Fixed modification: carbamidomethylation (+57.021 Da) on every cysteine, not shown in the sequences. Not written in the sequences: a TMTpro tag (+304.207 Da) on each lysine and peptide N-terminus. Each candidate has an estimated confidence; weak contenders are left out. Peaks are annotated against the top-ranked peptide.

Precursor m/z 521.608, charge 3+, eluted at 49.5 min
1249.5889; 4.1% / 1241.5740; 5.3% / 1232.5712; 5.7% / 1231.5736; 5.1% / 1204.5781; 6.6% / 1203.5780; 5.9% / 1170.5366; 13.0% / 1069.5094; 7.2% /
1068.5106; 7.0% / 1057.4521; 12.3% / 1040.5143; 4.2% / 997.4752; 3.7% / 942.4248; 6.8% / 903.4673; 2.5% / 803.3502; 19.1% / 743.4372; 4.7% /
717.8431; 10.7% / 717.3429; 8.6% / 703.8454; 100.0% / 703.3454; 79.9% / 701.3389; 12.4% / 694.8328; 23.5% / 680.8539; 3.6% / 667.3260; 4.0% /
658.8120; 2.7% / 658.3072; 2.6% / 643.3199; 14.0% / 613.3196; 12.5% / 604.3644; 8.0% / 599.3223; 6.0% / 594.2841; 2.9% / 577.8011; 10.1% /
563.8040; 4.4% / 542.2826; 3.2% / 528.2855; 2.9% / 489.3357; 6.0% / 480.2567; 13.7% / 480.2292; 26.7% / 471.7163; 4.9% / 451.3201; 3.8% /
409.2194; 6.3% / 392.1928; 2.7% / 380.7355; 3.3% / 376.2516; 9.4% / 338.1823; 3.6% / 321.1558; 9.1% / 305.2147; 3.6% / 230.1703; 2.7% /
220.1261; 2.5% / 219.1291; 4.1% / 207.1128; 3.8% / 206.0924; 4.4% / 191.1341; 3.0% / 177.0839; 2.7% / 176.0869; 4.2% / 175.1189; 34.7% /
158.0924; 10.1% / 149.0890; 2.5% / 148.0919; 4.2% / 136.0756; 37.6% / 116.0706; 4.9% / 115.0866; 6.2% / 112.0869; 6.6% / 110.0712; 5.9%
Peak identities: y1 +R at 175.1189, y2 +Y at 338.1823, y3 +A at 409.2194, y4 +A at 480.2567, y5 +Y at 643.3199, y6 +C at 803.3502, y7++ +R at 480.2292, y9++ +LD at 594.2841, b1 +A at 376.2516, b2 +L at 489.3357, b3 +D at 604.3644, b4++ +R at 380.7355, b6++ +CY at 542.2826, b7++ +A at 577.8011, b8++ +A at 613.3196, y1-NH3 at 158.0924, y2-NH3 at 321.1558, y3-NH3 at 392.1928, y7-NH3 at 942.4248, y7-NH3++ at 471.7163, y8-NH3 at 1057.4521, y9-NH3 at 1170.5366, b4-NH3 at 743.4372, b5-NH3 at 903.4673, immonium R-NH3 at 112.0869, immonium Y at 136.0756, whole tag at 305.2147
Rank 1: ALDRCYAAYR
Confidence: high
Other possibilities: nothing close
PTMs: only the fixed ones | Elemental formula: C62[13C]7H108N18[15N]2O19S | Explained intensity: 44% | Backbone bonds with an ion: 9 of 9 | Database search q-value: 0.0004 | From protein: Hydroxymethylglutaryl-CoA synthase, mitochondrial (Hmgcs2, P54869) | Residues: 265-274 | Taxon: Mus musculus | Stretches of unproven order: none

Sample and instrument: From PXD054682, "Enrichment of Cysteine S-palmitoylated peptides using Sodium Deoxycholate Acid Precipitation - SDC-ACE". Organisms in this study: Acyrthosiphon pisum and Mus musculus. Recorded for this sample: material: tissue membrane protein fraction (pooled TMT mix of six tissues); tmt channels: kidney, heart, brain, liver, brown adipose tissue, white adipose tissue (2 replicates each), tissue mixture; extract: SDC-ACE enriched de-palmitoylated peptides; method: TMTpro labelling, high pH RP fractionation, Orbitrap Exploris 480, HCD; fraction: high pH fraction 04. Enzyme: trypsin. The fragments were produced by HCD.